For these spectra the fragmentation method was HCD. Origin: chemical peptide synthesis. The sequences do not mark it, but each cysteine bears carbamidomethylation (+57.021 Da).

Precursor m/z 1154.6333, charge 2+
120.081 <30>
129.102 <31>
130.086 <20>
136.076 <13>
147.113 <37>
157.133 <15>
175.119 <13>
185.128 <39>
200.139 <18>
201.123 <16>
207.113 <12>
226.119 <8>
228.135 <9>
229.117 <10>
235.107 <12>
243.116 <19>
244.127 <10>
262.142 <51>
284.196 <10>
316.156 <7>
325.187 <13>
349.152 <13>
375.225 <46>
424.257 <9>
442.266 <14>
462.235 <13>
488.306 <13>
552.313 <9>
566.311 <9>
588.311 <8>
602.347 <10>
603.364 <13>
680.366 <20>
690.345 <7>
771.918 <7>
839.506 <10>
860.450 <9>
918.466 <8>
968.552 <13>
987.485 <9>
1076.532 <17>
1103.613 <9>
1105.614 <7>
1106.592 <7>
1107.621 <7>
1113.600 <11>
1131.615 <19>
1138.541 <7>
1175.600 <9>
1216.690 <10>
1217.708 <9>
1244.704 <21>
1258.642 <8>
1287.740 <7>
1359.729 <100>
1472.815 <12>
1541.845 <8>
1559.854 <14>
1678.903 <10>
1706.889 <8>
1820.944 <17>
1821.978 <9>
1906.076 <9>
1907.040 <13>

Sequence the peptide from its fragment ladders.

A precursor at m/z 1154.6333 with charge 2+ means a neutral mass of 2307.252 Da.

The y ions, taken from the C-terminus, build up from water plus a proton (19.018):
y1 147.113: +128.095 = K
y2 262.142: +115.029 = D
y3 375.225: +113.083 = L/I
y4 488.306: +113.081 = L/I
y5 602.347: +114.041 = N
Remainder from the last y ion to MH+: 1705.91 = a gap, not read here

Starting from a proton (1.007), the b series reads from the N-terminus:
b2 185.128: +184.121 = maybe A + L/I; order not shown
b3 284.196: +99.068 = V
b5 442.266: +158.070 = maybe A + S, or G + T; order not shown
b ion 839.506: +397.240 = a gap, not read here
b ion 968.552: +129.046 = E
b ion 1131.615: +163.063 = Y
b ion 1244.704: +113.089 = L/I
b ion 1359.729: +115.025 = D
b ion 1472.815: +113.086 = L/I
b ion 1559.854: +87.039 = S

Between the cleavages of b 1559.854 and y 602.347, by the precursor mass: 147.07 = F

The steps fix <184.121>V<158.070><397.240>EYLDLSFNLLDK, where a mass stands for residues that they leave open. Read L as L or I.

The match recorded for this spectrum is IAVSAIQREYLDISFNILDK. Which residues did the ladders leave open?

184.121: IA, 184.121 by calculation
158.070: SA, 158.069 by calculation
397.240: IQR, 397.244 by calculation
The whole peptide comes to 2307.247 Da, against 2307.252 measured.

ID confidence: 99%
Peak annotations: [(147.113, "y1"), (262.142, "y2"), (375.225, "y3"), (488.306, "y4"), (602.347, "y5"), (185.128, "b2"), (284.196, "b3"), (442.266, "b5"), (839.506, "b8"), (968.552, "b9"), (1131.615, "b10"), (566.311, "b10^2"), (1244.704, "b11"), (1359.729, "b12"), (680.366, "b12^2"), (1472.815, "b13"), (1559.854, "b14"), (1706.889, "b15"), (1820.944, "b16"), (129.102, "y1-H2O"), (130.086, "y1-NH3"), (244.127, "y2-H2O"), (424.257, "b5-H2O"), (1113.600, "b10-H2O"), (1541.845, "b14-H2O"), (771.918, "b14-NH3^2"), (157.133, "a2"), (1103.613, "a10"), (200.139, "int(NI-CO)"), (201.123, "int(IS)"), (207.113, "int(SF-CO)"), (228.135, "int(NI)"), (229.117, "int(LD)"), (235.107, "int(SF)"), (349.152, "int(SFN)"), (462.235, "int(ISFN)"), (120.081, "Imm-F"), (136.076, "Imm-Y")]